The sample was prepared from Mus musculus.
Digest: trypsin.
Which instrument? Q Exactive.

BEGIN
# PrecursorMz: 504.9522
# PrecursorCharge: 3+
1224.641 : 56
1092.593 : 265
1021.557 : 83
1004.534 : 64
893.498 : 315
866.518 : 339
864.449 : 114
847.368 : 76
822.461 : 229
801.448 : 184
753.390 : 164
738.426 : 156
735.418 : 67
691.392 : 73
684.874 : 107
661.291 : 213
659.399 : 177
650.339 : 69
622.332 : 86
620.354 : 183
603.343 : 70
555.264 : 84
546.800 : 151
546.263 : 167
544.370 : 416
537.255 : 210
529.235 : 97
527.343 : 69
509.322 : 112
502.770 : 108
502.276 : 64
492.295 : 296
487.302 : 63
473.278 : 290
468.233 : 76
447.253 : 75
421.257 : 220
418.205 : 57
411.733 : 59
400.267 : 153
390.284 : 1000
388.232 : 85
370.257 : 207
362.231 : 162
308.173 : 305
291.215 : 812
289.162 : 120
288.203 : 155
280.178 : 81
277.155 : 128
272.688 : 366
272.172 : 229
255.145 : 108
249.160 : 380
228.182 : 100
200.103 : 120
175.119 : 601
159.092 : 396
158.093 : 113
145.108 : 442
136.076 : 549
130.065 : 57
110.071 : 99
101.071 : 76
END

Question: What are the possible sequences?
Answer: (+144.10)-YIAQAYDK(+144.10)PR 99%

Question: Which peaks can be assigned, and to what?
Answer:
175.119,y1
136.076,imm(Y)
145.108,tag ion
544.370,y3
272.688,y3²⁺
893.498,y6
308.173,b1
492.295,b3
1092.593,y8
822.461,y5
272.172,y2
421.257,b2
370.257,int K(+144.10)P
620.354,b4
659.399,y4
546.800,y8²⁺
200.103,int AQ
158.093,y1-NH3
502.770,y7-NH3²⁺
255.145,y2-NH3
622.332,int AYDK(+144.10)
388.232,int DK(+144.10)
1021.557,y7
280.178,a1
101.071,imm(Q)
447.253,y6²⁺
691.392,b5
603.343,y9²⁺
527.343,y3-NH3
502.276,y7-H2O²⁺
1004.534,y7-NH3
411.733,y5²⁺

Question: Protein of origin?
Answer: Heat shock protein 75 kDa, mitochondrial (Trap1, Q9CQN1), residues 319 to 328.